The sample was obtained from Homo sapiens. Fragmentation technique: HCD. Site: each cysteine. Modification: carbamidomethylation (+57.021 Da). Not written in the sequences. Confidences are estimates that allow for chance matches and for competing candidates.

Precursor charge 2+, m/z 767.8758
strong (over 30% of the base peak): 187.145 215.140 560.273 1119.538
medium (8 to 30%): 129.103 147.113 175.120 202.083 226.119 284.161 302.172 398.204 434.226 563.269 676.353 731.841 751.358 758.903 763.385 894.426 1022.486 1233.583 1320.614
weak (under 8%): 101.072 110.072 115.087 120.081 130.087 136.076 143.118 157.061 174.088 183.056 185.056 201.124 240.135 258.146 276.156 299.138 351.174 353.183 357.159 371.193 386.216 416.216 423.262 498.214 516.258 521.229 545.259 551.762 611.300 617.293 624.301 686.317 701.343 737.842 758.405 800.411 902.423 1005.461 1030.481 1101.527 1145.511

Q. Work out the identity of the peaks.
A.
147.113 → y1
276.156 → y2
434.226 → y4
563.269 → y5
676.353 → y6
763.385 → y7
894.426 → y8
1022.486 → y9
1119.538 → y10
560.273 → y10++
1233.583 → y11
617.293 → y11++
1320.614 → y12
215.140 → b2
302.172 → b3
416.216 → b4
1101.527 → b10
129.103 → y1-H2O
130.087 → y1-NH3
258.146 → y2-H2O
545.259 → y5-H2O
1005.461 → y9-NH3
551.762 → y10-NH3++
284.161 → b3-H2O
398.204 → b4-H2O
624.301 → b6-NH3
187.145 → a2
174.088 → SN-CO internal
201.124 → LS internal
202.083 → SN internal
226.119 → PQ internal
299.138 → SNP internal
357.159 → PQM internal
686.317 → PQMSLE internal
101.072 → Imm-Q

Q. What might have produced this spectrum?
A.
1. TLSNPQMSLEGTEK 99%